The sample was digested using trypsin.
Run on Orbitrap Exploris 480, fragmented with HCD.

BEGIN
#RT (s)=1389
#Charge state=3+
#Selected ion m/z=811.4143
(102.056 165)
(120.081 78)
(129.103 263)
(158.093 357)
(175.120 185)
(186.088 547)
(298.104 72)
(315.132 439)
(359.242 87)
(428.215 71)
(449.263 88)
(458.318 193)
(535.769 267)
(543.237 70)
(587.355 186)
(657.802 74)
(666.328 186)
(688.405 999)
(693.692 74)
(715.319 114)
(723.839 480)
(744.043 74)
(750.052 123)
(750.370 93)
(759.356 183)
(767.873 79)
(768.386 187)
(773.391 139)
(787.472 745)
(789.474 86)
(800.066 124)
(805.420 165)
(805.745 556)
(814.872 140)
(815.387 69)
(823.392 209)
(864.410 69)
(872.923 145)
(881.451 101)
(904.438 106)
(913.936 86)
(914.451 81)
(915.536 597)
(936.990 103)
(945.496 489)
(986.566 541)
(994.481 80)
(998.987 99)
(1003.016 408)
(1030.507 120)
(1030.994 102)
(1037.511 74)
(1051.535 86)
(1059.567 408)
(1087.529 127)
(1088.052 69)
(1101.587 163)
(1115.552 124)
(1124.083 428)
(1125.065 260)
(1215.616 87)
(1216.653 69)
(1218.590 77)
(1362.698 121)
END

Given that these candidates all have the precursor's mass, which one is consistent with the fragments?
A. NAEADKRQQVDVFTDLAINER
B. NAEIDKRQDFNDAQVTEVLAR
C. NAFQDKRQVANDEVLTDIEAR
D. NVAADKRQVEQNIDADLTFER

The answer is B. Tally of matched b and y ions: 5 for A, 26 for B, 3 for C and 1 for D.

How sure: confident, 99%
Ions assigned: 102.056 -> imm. E, 120.081 -> imm. F, 158.093 -> a2, 175.120 -> y1, 186.088 -> b2, 298.104 -> b3-NH3, 315.132 -> b3, 359.242 -> y3, 428.215 -> b4, 449.263 -> y8-H2O^2, 458.318 -> y4, 535.769 -> b9^2, 543.237 -> b5, 587.355 -> y5, 657.802 -> b11-NH3^2, 666.328 -> b11^2, 688.405 -> y6, 715.319 -> b12-NH3^2, 723.839 -> b12^2, 759.356 -> b13^2, 787.472 -> y7, 805.420 -> p-H2O^3, 805.745 -> p-NH3^3, 814.872 -> b14-NH3^2, 823.392 -> b14^2, 864.410 -> b15-NH3^2, 872.923 -> b15^2, 881.451 -> y15^2, 914.451 -> b16-H2O^2, 915.536 -> y8, 936.990 -> y16-NH3^2, 945.496 -> y16^2, 986.566 -> y9, 1003.016 -> y17^2, 1037.511 -> b18^2, 1059.567 -> y18^2, 1101.587 -> y10, 1115.552 -> y19-NH3^2, 1124.083 -> y19^2, 1215.616 -> y11, 1362.698 -> y12